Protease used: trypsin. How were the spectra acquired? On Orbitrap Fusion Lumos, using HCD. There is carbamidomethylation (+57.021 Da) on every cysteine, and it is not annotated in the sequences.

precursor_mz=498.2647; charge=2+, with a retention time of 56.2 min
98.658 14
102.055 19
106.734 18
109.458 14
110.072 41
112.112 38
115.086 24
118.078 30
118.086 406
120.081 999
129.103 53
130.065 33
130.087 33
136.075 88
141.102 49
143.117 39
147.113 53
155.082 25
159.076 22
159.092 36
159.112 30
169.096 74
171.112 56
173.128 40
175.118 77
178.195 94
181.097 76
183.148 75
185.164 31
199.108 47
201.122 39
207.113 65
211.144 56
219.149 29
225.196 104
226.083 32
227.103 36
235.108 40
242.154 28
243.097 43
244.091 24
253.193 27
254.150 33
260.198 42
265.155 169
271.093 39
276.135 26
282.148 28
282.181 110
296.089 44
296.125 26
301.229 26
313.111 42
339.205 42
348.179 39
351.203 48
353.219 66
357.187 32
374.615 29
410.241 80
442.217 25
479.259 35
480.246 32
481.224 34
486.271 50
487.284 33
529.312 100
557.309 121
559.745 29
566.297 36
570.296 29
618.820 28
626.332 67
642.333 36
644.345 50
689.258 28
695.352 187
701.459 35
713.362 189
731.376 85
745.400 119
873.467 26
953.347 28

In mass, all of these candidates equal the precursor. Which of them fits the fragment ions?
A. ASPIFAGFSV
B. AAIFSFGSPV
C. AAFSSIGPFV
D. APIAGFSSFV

D

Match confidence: 99%
Fragment matches:
120.081: immonium F
118.086: y1
713.362: b8-H2O
265.155: y2
557.309: b6
282.181: b3
529.312: a6
731.376: b8
410.241: b5
183.148: int. PI-CO
169.096: b2
626.332: b7-H2O
353.219: b4
207.113: int. FS-CO
211.144: int. PI
486.271: int. PIAGF
644.345: b7
141.102: a2
339.205: int. PIAG
235.108: int. FS
276.135: int. AGF